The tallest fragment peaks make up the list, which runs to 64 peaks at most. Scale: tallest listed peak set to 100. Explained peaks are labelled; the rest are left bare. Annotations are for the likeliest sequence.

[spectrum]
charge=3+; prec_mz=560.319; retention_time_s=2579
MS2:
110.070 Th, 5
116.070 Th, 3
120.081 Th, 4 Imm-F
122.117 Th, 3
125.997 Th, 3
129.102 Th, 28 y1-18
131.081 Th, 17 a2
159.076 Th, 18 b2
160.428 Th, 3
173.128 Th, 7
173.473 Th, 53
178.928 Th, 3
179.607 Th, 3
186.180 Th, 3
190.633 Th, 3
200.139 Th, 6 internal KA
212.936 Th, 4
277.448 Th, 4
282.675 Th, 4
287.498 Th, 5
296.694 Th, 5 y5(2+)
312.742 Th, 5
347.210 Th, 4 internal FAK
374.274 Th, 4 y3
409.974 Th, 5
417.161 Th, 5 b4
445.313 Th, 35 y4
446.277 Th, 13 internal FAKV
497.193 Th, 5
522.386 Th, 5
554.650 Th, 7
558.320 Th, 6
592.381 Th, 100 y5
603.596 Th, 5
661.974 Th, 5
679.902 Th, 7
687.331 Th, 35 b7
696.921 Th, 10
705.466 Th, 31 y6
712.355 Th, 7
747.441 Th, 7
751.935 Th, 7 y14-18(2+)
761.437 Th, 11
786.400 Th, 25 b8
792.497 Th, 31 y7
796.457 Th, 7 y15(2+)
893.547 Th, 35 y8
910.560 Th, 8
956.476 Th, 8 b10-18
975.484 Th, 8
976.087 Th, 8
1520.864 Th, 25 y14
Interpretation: SAEEKAAVTSLFAKVK
Probability: 0.99
Next best: none close
Formula: C75H127N19O24; Calculated mass: 1677.9301 Da; Cleavages seen: 10 of 15; Source protein: Hemoglobin fetal subunit beta (P02081); Position in protein: 3-18; Taxon: Bos taurus; Measured neutral mass: 1677.935 Da; Residues the ladder does not order: K5-A7, K14-K16

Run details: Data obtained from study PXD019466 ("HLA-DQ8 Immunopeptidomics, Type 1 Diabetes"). The sample derives from Homo sapiens. Cells lysed, HLA-DQ purified with anti-DQ antibody (SPV-L3), peptides eluted with acetic acid, RP-HPLC fractionated, concatenated fractions analysed by nanoLC on Orbitrap Fusion, data-dependent acquisition. Conditions of this sample: material: B lymphoblastoid cells (EBV-transformed), HLA-DQ8 immunopurified peptides; extract: anti-HLA-DQ immunoaffinity, acid elution. Digestion: none; peptides measured without protease treatment. For these measurements the instrument was Orbitrap Fusion.